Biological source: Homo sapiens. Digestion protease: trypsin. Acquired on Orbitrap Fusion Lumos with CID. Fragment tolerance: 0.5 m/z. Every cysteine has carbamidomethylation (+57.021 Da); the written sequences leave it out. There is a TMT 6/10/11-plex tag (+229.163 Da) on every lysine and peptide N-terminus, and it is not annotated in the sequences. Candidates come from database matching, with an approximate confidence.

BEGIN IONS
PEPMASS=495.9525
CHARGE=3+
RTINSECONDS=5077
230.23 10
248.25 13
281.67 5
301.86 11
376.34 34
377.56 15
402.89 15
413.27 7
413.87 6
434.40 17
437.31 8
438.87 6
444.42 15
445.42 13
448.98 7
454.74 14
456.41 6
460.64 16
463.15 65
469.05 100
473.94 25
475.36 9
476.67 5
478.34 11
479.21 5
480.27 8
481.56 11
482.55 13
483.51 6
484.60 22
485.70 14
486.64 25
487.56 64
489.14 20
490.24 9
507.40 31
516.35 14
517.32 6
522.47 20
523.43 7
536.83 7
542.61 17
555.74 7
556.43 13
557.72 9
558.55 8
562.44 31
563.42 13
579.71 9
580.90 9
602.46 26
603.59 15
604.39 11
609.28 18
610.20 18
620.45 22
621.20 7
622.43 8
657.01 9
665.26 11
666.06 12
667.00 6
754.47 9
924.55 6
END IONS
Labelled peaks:
mz,ion
376.34,y1+
562.44,y2+
281.67,y2++
437.31,y5++
516.35,b3+
413.27,b6++
924.55,b7+
463.15,b7++
517.32,b3+ 13C
563.42,y2+ 13C
Shortlist:
1. SQAPPDVWK, 0.90
Modified residues: only the fixed ones
Theoretical neutral mass: 1484.8393 Da
Precursor mass error: -2.4 ppm
Backbone bonds with an ion: 5 of 8
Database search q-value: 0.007
Neutral mass: 1484.836 Da